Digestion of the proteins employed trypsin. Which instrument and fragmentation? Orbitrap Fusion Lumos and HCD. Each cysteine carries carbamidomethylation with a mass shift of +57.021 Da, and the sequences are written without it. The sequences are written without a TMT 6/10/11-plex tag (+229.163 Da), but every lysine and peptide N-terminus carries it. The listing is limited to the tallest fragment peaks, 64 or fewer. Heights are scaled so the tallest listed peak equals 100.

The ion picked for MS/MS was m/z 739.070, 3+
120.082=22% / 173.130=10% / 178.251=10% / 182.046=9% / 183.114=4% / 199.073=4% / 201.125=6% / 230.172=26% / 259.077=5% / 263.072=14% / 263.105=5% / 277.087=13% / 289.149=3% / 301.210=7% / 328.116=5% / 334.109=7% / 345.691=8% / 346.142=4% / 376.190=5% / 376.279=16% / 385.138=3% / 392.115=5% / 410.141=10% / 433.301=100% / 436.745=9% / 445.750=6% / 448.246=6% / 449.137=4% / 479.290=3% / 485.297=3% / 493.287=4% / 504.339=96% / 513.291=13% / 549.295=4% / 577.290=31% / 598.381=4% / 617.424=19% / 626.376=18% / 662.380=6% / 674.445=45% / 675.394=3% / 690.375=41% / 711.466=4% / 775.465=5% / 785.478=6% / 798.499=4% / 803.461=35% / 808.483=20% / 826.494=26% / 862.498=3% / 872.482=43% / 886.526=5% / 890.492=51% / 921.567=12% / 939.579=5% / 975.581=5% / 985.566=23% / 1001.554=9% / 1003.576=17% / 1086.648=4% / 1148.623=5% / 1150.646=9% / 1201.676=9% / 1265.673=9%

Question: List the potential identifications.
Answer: AM(ox)ELLSIFDM(ox)EGLAGK
Confidence: 0.99
Also possible: none found

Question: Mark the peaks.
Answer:
433.30: y2
504.34: y3
890.49: b6
674.45: y5
872.48: b6-18
690.38: b4
803.46: b5
577.29: b3
826.49: b6-64
230.17: tag ion
985.57: b7-18
120.08: F immonium
617.42: y4
626.38: b4-64
1003.58: b7
376.28: y1
263.07: DM(ox) internal
277.09: M(ox)E internal
513.29: b3-64
410.14: FDM(ox) internal
173.13: LS-28 internal
1150.65: b8
1201.68: b9-64
1265.67: b9
1001.55: y8-64
301.21: b1
334.11: M(ox)EG internal
201.13: LS internal
448.25: b2
662.38: a4
785.48: y6-18
886.53: y7-64
259.08: M(ox)E-18 internal
939.58: b7-64
975.58: a7
392.12: DM(ox)E internal
1148.62: y9-64
263.11: FD internal
376.19: IFD internal
775.47: a5
449.14: DM(ox)EG internal
183.11: LS-18 internal
1086.65: b8-64
549.30: a3
862.50: a6

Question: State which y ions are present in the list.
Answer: y1, y2, y3, y4 and y5.